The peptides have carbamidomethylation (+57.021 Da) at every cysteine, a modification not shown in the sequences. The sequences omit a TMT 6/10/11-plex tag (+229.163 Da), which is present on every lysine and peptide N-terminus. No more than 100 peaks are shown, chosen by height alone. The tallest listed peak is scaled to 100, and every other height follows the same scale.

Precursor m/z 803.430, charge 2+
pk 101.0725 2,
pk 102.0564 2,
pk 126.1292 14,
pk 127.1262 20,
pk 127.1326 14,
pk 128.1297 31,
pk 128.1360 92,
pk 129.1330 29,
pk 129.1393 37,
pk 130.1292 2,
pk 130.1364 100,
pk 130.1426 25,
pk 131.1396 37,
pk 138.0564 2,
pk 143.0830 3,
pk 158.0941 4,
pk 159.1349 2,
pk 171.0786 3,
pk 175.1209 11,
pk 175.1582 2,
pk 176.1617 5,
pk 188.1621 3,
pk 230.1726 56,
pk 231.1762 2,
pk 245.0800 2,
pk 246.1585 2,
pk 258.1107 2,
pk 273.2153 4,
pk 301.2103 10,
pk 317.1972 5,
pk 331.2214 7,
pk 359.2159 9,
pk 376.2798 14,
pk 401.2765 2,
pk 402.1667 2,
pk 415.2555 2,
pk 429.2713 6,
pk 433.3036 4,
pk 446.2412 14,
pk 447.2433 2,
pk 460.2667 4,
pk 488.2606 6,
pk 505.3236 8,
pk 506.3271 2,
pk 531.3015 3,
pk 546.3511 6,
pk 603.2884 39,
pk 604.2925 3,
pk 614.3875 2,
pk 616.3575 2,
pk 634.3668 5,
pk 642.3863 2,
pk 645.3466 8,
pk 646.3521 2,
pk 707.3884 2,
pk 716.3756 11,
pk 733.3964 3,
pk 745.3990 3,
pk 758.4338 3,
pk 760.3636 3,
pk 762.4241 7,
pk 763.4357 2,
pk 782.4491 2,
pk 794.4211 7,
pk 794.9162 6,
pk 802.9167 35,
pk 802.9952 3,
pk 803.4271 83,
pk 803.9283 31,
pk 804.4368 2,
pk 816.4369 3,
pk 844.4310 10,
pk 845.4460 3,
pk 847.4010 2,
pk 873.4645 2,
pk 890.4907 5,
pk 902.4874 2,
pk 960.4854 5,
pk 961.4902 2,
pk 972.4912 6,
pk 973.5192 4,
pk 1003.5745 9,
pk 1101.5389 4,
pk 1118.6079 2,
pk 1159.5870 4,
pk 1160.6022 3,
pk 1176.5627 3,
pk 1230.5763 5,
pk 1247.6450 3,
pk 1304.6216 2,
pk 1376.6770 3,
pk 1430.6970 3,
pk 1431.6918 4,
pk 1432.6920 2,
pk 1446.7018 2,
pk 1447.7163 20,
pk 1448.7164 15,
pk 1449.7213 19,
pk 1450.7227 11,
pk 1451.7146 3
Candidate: EEDLQQEEK - secure
Modifications: only the fixed ones
Formula: C62[13C]8H114N14[15N]2O26
Calculated mass: 1604.8299 Da
Intensity explained: 73%
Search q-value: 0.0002
From protein: Trichohyalin (Tchh, A0A0B4J1F9)
Location: 546-554
Precursor neutral mass: 1604.845 Da
Order not fixed by the main ion series: none
Labelled peaks: 101.0725 -> imm(Q) | 102.0564 -> imm(E) | 126.1292 -> reporter | 127.1262 -> reporter | 127.1326 -> reporter | 128.1297 -> reporter | 128.1360 -> reporter | 129.1330 -> reporter | 129.1393 -> reporter | 130.1292 -> reporter | 130.1364 -> reporter | 130.1426 -> reporter | 131.1396 -> reporter | 230.1726 -> cleaved tag | 231.1762 -> cleaved tag iso1 | 331.2214 -> a1 | 359.2159 -> b1 | 376.2798 -> y1 | 460.2667 -> a2 | 488.2606 -> b2 | 505.3236 -> y2 | 506.3271 -> y2 iso1 | 603.2884 -> b3 | 604.2925 -> b3 iso1 | 616.3575 -> y3-H2O | 634.3668 -> y3 | 716.3756 -> b4 | 745.3990 -> y4-NH3 | 762.4241 -> y4 | 794.4211 -> p-H2O++ | 794.9162 -> p-H2O++ iso1 | 803.4271 -> p++ | 803.9283 -> p++ iso1 | 804.4368 -> p++ iso2 | 816.4369 -> a5 | 844.4310 -> b5 | 873.4645 -> y5-NH3 | 890.4907 -> y5 | 972.4912 -> b6 | 1003.5745 -> y6 | 1101.5389 -> b7 | 1118.6079 -> y7 | 1230.5763 -> b8 | 1247.6450 -> y8

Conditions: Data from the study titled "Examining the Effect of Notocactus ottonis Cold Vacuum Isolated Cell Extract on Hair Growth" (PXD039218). Conditions of this sample: organism: Mus musculus; material: skin; treatment: vehicle (propylene glycol, ethanol, water); time: 1 week; fraction: 4. The peptides come from proteins digested with trypsin. Tandem mass spectra were obtained on Q Exactive by means of HCD fragmentation.